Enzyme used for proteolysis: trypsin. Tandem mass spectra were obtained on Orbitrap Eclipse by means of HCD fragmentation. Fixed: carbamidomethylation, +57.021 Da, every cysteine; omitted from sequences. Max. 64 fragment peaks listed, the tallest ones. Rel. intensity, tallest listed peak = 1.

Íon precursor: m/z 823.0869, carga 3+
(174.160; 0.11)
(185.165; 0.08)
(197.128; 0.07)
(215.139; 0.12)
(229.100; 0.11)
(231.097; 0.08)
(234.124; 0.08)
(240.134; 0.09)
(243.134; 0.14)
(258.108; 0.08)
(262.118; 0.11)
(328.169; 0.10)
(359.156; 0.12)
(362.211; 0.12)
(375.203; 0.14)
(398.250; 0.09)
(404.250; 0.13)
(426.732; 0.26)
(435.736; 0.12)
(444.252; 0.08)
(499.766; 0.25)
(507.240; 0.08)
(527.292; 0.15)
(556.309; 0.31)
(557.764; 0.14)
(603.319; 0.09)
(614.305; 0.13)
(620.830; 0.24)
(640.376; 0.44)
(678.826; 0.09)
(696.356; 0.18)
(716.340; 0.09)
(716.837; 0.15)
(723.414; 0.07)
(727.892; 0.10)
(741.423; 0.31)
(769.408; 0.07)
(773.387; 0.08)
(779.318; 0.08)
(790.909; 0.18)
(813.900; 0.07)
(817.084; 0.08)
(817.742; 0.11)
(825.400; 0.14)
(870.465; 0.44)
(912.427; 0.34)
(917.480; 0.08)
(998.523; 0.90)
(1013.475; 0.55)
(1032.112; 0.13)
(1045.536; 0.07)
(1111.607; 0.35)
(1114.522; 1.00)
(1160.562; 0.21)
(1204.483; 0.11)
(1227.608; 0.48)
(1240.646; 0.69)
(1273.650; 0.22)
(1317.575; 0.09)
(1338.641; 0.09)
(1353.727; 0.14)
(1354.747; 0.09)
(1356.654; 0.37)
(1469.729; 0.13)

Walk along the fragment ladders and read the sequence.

In neutral form, the 3+ precursor at m/z 823.0869 has a mass of 2466.239 Da.

We read the y series from the C-terminus, starting from water plus a proton (19.018):
y? 404.250: +385.232 = a gap that this step does not resolve
y? 696.356: +292.106 = a gap that could be E + Y
y? 825.400: +129.044 = E
y? 912.427: +87.027 = S
y? 1013.475: +101.048 = T
y? 1114.522: +101.047 = T
y? 1227.608: +113.086 = L/I
y? 1356.654: +129.046 = E
y? 1469.729: +113.075 = L/I
Taking the last y ion from MH+ leaves 997.52 = a gap that this step does not resolve

b-ion ladder, read starting at the N-terminus, from a single proton (1.007):
b? 398.250: +397.243 = a gap that this step does not resolve
b? 527.292: +129.042 = E
b? 640.376: +113.084 = L/I
b? 741.423: +101.047 = T
b? 870.465: +129.042 = E
b? 998.523: +128.058 = Q
b? 1111.607: +113.084 = L/I
b? 1240.646: +129.039 = E
b? 1353.727: +113.081 = L/I

Combined: {397.243}ELTEQLELTTSE{292.106}{385.232}. These steps give only the mass of each gap. Leu and Ile weigh the same, so both are written L.

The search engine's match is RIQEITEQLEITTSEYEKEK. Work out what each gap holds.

397.243 = RIQ (calculated 397.244)
292.106 = YE (calculated 292.106)
385.232 = KEK (calculated 385.233)
Total: 2466.249 Da calculated, 2466.239 Da from the precursor.

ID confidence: 0.99
Identified fragments:
ion	m/z
internal IT-18	197.128
internal IT	215.139
internal TE	231.097
internal EI	243.134
internal QE	258.108
internal TEQ	359.156
b(6)-18^2	362.211
b(3)	398.250
y(3)	404.250
b(7)-18^2	426.732
b(7)^2	435.736
b(8)^2	499.766
y(8)^2	507.240
b(4)	527.292
b(9)^2	556.309
y(9)^2	557.764
y(10)^2	614.305
b(10)^2	620.830
b(5)	640.376
y(11)^2	678.826
y(5)	696.356
b(6)-18	723.414
b(12)^2	727.892
b(6)	741.423
b(13)-18^2	769.408
precursor-18^3	817.084
y(6)	825.400
b(7)	870.465
y(7)	912.427
b(8)	998.523
y(8)	1013.475
b(9)	1111.607
y(9)	1114.522
y(10)	1227.608
b(10)	1240.646
y(11)-18	1338.641
b(11)	1353.727
y(11)	1356.654
y(12)	1469.729